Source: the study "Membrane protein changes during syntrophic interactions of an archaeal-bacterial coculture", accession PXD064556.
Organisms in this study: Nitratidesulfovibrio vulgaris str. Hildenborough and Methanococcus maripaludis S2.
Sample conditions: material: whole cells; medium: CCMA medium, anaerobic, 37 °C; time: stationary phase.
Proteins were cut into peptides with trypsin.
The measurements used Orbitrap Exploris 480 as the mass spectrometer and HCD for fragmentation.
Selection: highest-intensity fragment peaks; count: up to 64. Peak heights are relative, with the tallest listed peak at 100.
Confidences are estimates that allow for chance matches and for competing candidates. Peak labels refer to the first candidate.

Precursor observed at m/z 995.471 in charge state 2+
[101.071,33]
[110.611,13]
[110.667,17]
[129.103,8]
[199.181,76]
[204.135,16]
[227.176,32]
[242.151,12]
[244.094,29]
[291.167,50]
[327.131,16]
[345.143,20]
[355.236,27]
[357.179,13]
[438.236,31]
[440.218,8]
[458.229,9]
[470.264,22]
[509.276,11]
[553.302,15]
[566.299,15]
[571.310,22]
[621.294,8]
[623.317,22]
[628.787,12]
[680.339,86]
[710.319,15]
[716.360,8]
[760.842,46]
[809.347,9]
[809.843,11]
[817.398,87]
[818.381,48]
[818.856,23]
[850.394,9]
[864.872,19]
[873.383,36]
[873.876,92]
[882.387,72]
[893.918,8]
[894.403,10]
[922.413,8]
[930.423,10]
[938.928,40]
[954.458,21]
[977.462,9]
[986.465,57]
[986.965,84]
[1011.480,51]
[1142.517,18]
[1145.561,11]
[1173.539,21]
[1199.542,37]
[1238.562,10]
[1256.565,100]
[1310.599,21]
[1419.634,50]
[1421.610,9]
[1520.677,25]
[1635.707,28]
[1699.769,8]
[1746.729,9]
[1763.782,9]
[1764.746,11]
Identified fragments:
- 101.07: imm. Q
- 129.10: y1-H2O
- 199.18: a2
- 204.14: y2
- 227.18: b2
- 242.15: int. IQ
- 244.09: int. QD
- 291.17: y3
- 327.13: int. QDT-H2O
- 345.14: int. QDT
- 355.24: b3
- 357.18: int. IQD
- 438.24: y4
- 458.23: int. IQDT
- 470.26: b4
- 509.28: y5
- 553.30: b5-H2O
- 566.30: y6
- 571.31: b5
- 623.32: y7
- 628.79: y14 2+
- 680.34: y8
- 710.32: y15 2+
- 716.36: b6-H2O
- 760.84: y16 2+
- 809.35: y17-H2O 2+
- 809.84: y17-NH3 2+
- 817.40: y9
- 850.39: b17 2+
- 873.38: y18-H2O 2+
- 873.88: y18-NH3 2+
- 882.39: y18 2+
- 922.41: b19 2+
- 930.42: y19-NH3 2+
- 938.93: y19 2+
- 954.46: y10
- 986.47: parent-H2O 2+
- 986.97: parent-NH3 2+
- 1011.48: y11
- 1142.52: y12
- 1173.54: b11
- 1199.54: y13
- 1238.56: y14-H2O
- 1256.57: y14
- 1310.60: b12
- 1419.63: y15
- 1520.68: y16
- 1635.71: y17
- 1699.77: b17
- 1746.73: y18-NH3
Match: IIQDTYGGMGHHGGGAFSGK 0.99
Backbone bonds with an ion: 19 of 19 | Taxon: Nitratidesulfovibrio vulgaris | Order not fixed by the main ion series: none